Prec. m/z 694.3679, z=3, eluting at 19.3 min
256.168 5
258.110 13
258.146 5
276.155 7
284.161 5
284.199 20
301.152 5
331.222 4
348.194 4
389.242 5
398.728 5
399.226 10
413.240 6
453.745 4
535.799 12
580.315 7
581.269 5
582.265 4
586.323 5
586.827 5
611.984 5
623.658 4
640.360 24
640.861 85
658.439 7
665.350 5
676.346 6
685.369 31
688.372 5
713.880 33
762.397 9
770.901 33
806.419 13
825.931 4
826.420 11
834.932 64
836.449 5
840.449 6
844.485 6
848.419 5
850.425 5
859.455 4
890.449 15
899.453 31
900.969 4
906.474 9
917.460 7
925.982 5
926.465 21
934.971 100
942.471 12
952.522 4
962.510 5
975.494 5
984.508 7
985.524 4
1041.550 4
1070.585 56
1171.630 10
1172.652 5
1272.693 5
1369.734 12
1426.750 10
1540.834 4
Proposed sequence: LVAEGANGPTTPEADRILEK, very strong
Formula: C89H149N25O32
Calculated monoisotopic mass: 2080.0800 Da
Error: +0.9 ppm
Bond coverage: 14 of 19
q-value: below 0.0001
Order not shown by the fragments: P12-E13, A14-I17, E19-K20
Ion assignments: 276.155: y2 | 389.242: y3 | 844.485: y7 | 1070.585: y9 | 535.799: y9 2+ | 1171.630: y10 | 586.323: y10 2+ | 1272.693: y11 | 1369.734: y12 | 685.369: y12 2+ | 1426.750: y13 | 713.880: y13 2+ | 770.901: y14 2+ | 806.419: y15 2+ | 834.932: y16 2+ | 899.453: y17 2+ | 934.971: y18 2+ | 984.508: y19 2+ | 284.199: b3 | 413.240: b4 | 258.146: y2-H2O | 762.397: y14-NH3 2+ | 825.931: y16-H2O 2+ | 826.420: y16-NH3 2+ | 890.449: y17-H2O 2+ | 926.465: y18-NH3 2+ | 975.494: y19-H2O 2+ | 688.372: parent-H2O 3+ | 258.110: internal AEG | 586.827: y10 2+ M+1

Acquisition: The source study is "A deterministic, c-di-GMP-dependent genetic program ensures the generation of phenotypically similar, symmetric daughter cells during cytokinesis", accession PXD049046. Organism of origin: Myxococcus xanthus. Sample details: material: cells; treatment: biotin 100 µM and cephalexin 35 µg/ml; time: 4 h; medium: 1% CTT liquid medium; extract: streptavidin enrichment of biotinylated proteins, on-bead tryptic digest. Proteins were digested with trypsin. Instrument: Orbitrap Exploris 480 (fragmentation by HCD).